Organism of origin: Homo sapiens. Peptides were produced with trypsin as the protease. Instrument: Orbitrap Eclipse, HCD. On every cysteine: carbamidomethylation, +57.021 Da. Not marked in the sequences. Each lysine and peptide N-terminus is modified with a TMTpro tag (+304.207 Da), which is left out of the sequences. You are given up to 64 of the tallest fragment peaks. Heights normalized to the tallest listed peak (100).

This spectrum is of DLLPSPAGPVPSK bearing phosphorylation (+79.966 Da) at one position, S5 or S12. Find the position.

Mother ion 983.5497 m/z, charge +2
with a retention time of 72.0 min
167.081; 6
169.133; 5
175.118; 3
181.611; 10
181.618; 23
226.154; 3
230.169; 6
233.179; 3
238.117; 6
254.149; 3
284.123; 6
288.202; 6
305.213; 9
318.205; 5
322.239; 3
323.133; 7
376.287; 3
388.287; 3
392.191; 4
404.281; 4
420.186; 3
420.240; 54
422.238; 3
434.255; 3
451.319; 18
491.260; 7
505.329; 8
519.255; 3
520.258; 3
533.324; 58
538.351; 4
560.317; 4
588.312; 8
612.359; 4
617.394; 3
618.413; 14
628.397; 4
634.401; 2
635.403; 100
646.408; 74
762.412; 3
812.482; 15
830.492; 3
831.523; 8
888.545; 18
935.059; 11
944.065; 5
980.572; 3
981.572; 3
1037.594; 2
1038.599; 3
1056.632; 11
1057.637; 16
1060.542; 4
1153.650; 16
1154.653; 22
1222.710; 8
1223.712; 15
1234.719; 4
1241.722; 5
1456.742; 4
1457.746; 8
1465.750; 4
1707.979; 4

The site of modification is S5; the peptide is DLLPS(ph)PAGPVPSK. Looking at y3 at 635.403, y6 at 888.545 and y8 at 1056.632, the match is with S5, not with S12.

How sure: 99%
Annotation:
- internal GPV, 254.149
- tag ion, 305.213
- b1, 420.240
- internal PAGPV, 422.238
- y1, 451.319
- a2, 505.329
- b2, 533.324
- y2, 538.351
- y3-H2O, 617.394
- a3, 618.413
- b3-H2O, 628.397
- y3, 635.403
- b3, 646.408
- b5-H3PO4, 812.482
- y5, 831.523
- y6, 888.545
- b7-H3PO4, 980.572
- b8-H3PO4, 1037.594
- b8-H3PO4 iso1, 1038.599
- y8, 1056.632
- b7-H2O, 1060.542
- y10-H3PO4, 1222.710